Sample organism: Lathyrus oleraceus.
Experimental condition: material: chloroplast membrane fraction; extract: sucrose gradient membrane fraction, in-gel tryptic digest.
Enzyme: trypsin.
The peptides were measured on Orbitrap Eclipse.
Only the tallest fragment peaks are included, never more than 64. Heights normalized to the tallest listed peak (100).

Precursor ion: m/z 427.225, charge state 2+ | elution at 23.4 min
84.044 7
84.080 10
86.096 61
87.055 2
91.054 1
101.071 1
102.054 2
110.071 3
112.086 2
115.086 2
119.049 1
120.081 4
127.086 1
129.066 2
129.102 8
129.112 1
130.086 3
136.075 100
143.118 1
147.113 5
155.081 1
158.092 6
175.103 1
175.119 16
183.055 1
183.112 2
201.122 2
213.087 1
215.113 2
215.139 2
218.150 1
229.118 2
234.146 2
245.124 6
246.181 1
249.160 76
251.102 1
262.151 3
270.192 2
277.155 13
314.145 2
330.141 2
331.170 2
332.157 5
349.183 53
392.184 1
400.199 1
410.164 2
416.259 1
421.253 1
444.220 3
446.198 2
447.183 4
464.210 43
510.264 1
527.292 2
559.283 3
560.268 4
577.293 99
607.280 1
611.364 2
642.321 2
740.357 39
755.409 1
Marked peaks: 175.119: y1; 262.151: y2; 349.183: y3; 464.210: y4; 577.293: y5; 740.357: y6; 277.155: b2; 158.092: y1-17; 245.124: y2-17; 331.170: y3-18; 332.157: y3-17; 446.198: y4-18; 447.183: y4-17; 559.283: y5-18; 560.268: y5-17; 249.160: a2; 201.122: internal-ID-28; 229.118: internal-ID; 392.184: internal-YID; 86.096: imm(L/I); 112.086: imm(R-17); 129.112: imm(R); 136.075: imm(Y)
Best match: LYIDSSR
Reliability: near certain, 99%
Calculated mass: 852.4341 Da; Intensity explained: 85%; Bond coverage: 6 of 6; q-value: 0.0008; Protein match: L-dopachrome isomerase (KIW84_040517, A0A9D5APV6); Protein positions: 117-123; Taxon: Pisum sativum; Stretches of unproven order: none